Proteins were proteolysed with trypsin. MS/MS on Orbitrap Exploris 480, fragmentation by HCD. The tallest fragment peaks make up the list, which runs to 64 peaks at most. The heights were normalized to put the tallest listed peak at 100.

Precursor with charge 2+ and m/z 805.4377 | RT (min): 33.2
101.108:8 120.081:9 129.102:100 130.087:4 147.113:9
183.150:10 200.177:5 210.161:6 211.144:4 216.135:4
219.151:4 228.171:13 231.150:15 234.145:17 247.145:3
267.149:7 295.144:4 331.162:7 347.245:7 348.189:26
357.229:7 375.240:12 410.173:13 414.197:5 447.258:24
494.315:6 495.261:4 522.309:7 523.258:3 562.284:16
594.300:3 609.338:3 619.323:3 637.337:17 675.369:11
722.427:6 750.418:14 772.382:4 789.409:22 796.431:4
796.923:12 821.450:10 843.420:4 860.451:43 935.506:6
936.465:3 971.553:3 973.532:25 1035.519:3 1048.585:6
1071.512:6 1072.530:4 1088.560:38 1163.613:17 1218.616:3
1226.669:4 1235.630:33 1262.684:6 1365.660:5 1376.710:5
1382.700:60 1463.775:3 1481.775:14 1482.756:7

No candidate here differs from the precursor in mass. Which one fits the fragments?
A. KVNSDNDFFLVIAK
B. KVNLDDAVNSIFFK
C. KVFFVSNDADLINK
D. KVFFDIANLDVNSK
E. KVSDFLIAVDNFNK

The peptide is KVFFDIANLDVNSK (D). The counts of b and y ions that match are 5 for A, 5 for B, 11 for C, 23 for D and 6 for E.

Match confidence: 0.99
Peak identities: y1 at 147.113; y2 at 234.145; y3 at 348.189; y4 at 447.258; y5 at 562.284; y6 at 675.369; y7 at 789.409; y8 at 860.451; y9 at 973.532; y10 at 1088.560; y11 at 1235.630; y12 at 1382.700; y13 at 1481.775; b2 at 228.171; b3 at 375.240; b4 at 522.309; b5 at 637.337; b6 at 750.418; b7 at 821.450; b8 at 935.506; b9 at 1048.585; b10 at 1163.613; b11 at 1262.684; y1-H2O at 129.102; y1-NH3 at 130.087; y2-H2O at 216.135; y3-NH3 at 331.162; y7-NH3 at 772.382; y8-NH3 at 843.420; y12-NH3 at 1365.660; b2-H2O at 210.161; b2-NH3 at 211.144; b3-H2O at 357.229; b5-H2O at 619.323; a1 at 101.108; a2 at 200.177; a3 at 347.245; a4 at 494.315; a5 at 609.338; a6 at 722.427; p-H2O 2+ at 796.431; p-NH3 2+ at 796.923; internal VF-CO at 219.151; internal VF at 247.145; internal FF-CO at 267.149; internal FF at 295.144; internal FFD at 410.173; internal DIAN at 414.197; internal FFDI at 523.258; immonium F at 120.081